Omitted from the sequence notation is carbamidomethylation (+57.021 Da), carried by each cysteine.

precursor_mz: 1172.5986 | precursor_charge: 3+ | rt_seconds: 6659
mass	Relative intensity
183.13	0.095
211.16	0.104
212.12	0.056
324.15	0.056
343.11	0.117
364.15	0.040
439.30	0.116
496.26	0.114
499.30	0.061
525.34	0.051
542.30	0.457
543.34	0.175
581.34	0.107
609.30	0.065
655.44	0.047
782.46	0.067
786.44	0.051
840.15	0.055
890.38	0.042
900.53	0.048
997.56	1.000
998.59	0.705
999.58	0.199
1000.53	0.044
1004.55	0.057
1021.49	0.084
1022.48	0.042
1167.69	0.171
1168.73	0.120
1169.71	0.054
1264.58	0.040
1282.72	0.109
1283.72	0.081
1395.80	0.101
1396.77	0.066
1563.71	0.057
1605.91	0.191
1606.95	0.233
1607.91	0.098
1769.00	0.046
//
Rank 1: YEASTNELINEELGIAYPIIDGIPNMIPQAAR
Certainty: highly likely, 90%
Not ruled out: n/a
Formula: C156H247N39O51S
Theoretical neutral mass: 3514.7654 Da
Matched intensity: 75%
Backbone bonds with an ion: 14 of 31
Species: Homo sapiens
Observed mass: 3514.774 Da
Order not shown by the fragments: Y1-A3, S4-I9, N10-E11, E12-G14, I15-A16, P18-I19, G22-I23, P28-R32
Peak identities: y9 997.56; y9 iso1 998.59; y5 542.30; y15 iso1 1606.95; y15 1605.91; y5 iso1 543.34; y11 1167.69; y11 iso1 1168.73; y12 1282.72; y13 1395.80; b9 1021.49; y12 iso1 1283.72; b14++ 782.46; y13 iso1 1396.77; y9++ 499.30; b14 1563.71; y7 786.44; y5-NH3 525.34; y8 900.53; y6 655.44; y16 1769.00; b8-H2O 890.38; b9 iso1 1022.48; b11 1264.58; b3 364.15

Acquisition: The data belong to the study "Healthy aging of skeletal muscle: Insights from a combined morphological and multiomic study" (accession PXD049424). organism=Homo sapiens. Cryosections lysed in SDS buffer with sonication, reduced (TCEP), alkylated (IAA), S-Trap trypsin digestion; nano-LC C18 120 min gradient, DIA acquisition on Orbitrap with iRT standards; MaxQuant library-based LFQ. The sample: material: skeletal muscle biopsy; clinical group: healthy (no neuromuscular disorder); extract: whole tissue protein lysate, tryptic digest. Peptides were produced with trypsin as the protease. Mass spectrometer: Orbitrap Fusion Lumos. Fragmentation method: HCD. Low-resolution MS/MS; allow 0.5 m/z on fragment masses.